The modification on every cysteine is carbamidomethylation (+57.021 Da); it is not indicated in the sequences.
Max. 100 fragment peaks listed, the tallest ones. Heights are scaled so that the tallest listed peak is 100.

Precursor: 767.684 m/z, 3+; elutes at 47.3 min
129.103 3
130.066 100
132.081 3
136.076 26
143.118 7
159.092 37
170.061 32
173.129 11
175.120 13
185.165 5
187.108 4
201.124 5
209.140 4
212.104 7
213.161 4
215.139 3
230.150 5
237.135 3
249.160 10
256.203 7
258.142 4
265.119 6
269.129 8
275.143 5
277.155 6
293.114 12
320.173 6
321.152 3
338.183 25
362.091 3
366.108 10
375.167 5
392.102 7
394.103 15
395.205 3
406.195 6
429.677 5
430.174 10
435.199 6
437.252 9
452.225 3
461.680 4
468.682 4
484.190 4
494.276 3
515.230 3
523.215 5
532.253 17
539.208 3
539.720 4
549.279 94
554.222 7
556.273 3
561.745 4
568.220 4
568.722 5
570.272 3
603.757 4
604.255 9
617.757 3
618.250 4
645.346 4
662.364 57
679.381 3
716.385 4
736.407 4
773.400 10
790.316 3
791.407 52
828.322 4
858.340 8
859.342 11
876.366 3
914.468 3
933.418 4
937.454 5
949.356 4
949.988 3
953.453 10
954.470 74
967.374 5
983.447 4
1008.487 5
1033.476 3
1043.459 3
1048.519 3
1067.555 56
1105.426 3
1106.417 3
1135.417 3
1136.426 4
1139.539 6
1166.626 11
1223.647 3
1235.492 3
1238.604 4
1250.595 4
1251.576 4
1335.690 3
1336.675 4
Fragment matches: -
Matches: none found
Neutral mass: 2300.030 Da

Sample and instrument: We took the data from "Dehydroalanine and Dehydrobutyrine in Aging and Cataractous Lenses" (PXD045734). Taxon: Homo sapiens. Sample conditions: material: lens fiber cells; extract: urea-insoluble fraction. Digestion: trypsin. The spectra come from Q Exactive, and fragmentation was by HCD.